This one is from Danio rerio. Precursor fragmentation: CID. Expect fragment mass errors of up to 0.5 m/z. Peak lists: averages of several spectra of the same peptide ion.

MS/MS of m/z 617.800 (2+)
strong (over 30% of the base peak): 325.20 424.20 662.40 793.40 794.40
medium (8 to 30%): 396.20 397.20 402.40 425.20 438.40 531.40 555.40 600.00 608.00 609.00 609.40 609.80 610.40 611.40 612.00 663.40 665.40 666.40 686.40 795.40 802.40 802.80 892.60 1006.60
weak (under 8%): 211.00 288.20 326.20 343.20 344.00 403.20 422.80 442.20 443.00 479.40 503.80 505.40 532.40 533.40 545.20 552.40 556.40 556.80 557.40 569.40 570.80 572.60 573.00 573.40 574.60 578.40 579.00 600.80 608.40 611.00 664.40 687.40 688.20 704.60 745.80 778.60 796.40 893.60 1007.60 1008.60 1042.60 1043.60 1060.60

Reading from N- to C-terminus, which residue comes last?
R, that is, arginine.

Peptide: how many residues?
Residues: 10.

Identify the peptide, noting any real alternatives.
1) EVNVMMENLR	99%

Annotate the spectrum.
| m/z | ion |
|---|---|
| 793.40 | y6 |
| 662.40 | y5 |
| 325.20 | b3-H2O |
| 794.40 | y6 isotope |
| 424.20 | b4-H2O |
| 531.40 | y4 |
| 555.40 | b5-H2O |
| 1006.60 | y8 |
| 609.00 | p-H2O++ |
| 663.40 | y5 isotope |
| 402.40 | y3 |
| 686.40 | b6-H2O |
| 892.60 | y7 |
| 288.20 | y2 |
| 532.40 | y4 isotope |
| 573.40 | b5 |
| 1007.60 | y8 isotope |
| 343.20 | b3 |
| 1060.60 | b9 |
| 1042.60 | b9-H2O |
| 503.80 | y8++ |
| 893.60 | y7 isotope |

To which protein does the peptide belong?
Adipocyte plasma membrane-associated protein (apmap, Q803F5), residues 247 to 256.

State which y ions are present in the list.
y2, y3, y4, y5, y6, y7 and y8.

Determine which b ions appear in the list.
b3, b5 and b9.